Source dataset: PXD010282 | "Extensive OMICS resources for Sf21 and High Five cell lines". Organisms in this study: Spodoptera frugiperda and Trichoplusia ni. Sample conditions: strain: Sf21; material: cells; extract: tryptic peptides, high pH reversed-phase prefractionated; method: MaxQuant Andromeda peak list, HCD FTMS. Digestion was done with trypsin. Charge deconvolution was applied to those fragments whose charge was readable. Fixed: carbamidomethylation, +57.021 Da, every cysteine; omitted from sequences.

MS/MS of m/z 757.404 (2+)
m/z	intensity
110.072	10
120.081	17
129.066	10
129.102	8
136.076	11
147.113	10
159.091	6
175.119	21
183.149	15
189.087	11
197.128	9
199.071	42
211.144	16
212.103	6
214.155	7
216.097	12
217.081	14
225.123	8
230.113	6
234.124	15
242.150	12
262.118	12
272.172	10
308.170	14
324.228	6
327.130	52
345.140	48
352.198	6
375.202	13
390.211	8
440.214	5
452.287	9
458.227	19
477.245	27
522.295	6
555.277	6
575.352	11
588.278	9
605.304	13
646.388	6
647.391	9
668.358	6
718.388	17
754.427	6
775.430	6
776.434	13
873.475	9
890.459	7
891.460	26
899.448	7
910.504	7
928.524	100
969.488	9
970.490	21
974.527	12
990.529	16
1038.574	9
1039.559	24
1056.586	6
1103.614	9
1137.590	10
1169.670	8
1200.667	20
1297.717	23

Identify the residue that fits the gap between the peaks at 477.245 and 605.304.
The gap equals 128.059 and corresponds to glutamine (Q), which has a residue mass of 128.059.

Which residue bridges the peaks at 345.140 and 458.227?
Taking the difference yields 113.087, in agreement with leucine or isoleucine (L/I), residue mass 113.084.

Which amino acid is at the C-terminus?
K, that is, lysine.

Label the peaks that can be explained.
147.113 = y1 +K, 390.211 = y3 +GW, 477.245 = y4 +S, 605.304 = y5 +Q, 718.388 = y6 +L, 928.524 = y8 +PL, 1056.586 = y9 +Q, 1169.670 = y10 +L, 1297.717 = y11 +Q, 217.081 = b2 +DT, 345.140 = b3 +Q, 458.227 = b4 +L, 129.102 = y1-H2O, 588.278 = y5-NH3, 910.504 = y8-H2O, 1038.574 = y9-H2O, 1039.559 = y9-NH3, 199.071 = b2-H2O, 327.130 = b3-H2O, 440.214 = b4-H2O, 189.087 = a2, 183.149 = internal-PL-CO, 211.144 = internal-PL, 212.103 = internal-TQ-H2O, 214.155 = internal-QL-CO, 216.097 = internal-QS, 230.113 = internal-TQ, 242.150 = internal-QL, 324.228 = internal-PLL, 452.287 = internal-LQPL, 159.091 = imm. W

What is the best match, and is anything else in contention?
DTQLQPLLQSGWK
Assignment confidence: high, 99%

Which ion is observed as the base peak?
m/z 928.524 is assigned as y8, that is, the last 8 residues (PLLQSGWK), charge 1+.

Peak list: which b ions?
b2, b3 and b4.